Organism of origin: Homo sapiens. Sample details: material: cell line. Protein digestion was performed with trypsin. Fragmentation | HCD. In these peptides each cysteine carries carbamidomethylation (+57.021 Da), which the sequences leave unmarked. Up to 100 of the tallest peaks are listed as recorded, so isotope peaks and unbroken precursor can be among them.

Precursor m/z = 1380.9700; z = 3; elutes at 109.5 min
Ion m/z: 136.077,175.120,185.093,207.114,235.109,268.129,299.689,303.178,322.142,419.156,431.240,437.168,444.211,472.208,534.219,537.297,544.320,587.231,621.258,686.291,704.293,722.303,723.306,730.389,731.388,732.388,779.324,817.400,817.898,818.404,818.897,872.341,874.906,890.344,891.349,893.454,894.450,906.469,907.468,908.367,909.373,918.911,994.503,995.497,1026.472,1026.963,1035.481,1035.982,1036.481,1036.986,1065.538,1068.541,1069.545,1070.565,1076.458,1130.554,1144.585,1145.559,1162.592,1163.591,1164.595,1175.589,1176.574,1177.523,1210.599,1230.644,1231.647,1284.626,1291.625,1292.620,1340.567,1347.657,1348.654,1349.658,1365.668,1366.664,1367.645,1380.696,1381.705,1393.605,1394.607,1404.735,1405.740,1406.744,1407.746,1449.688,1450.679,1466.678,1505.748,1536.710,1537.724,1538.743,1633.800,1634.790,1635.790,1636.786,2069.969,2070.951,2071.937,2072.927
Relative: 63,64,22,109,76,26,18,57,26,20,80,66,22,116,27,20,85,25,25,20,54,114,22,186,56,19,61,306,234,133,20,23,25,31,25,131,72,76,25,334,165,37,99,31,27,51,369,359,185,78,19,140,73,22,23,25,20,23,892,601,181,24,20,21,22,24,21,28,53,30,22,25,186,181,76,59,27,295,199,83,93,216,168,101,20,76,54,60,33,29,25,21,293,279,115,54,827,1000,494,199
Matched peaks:
y1	175.120
y2	303.178
y3	431.240
y4	544.320
y6	730.389
y7	893.454
y8	994.503
y9	1065.538
y10	1162.592
y11	1291.625
y12	1348.654
y13	1449.688
y15	1633.800
y15^2+	817.400
y16^2+	874.906
y19	2069.969
y19^2+	1035.481
y10-H2O	1144.585
y10-NH3	1145.559
y19-H2O^2+	1026.472
y19-NH3^2+	1026.963
PS internal	185.093
AY-CO internal	207.114
AY internal	235.109
AYS internal	322.142
AYSD internal	437.168
PSTGE internal	472.208
Y immonium	136.077
y6 iso1	731.388
y6 iso2	732.388
y15^2+ iso1	817.898
y15^2+ iso2	818.404
y7 iso1	894.450
y8 iso1	995.497
y19^2+ iso1	1035.982
y19^2+ iso2	1036.481
y19^2+ iso3	1036.986
y10 iso1	1163.591
y10 iso2	1164.595
y11 iso1	1292.620
y12 iso1	1349.658
y13 iso1	1450.679
y15 iso1	1634.790
y15 iso2	1635.790
y15 iso3	1636.786
Best candidate: (carb)-GCLDEETSRALSAPRADAKAYSDPSTGEPATYGELQQR (90%)
Mods: carbamylation on the N-terminus
Precursor mass error: -5.0 ppm
Intensity explained: 59%
From protein: Plectin (PLEC, Q15149)
Organism: Homo sapiens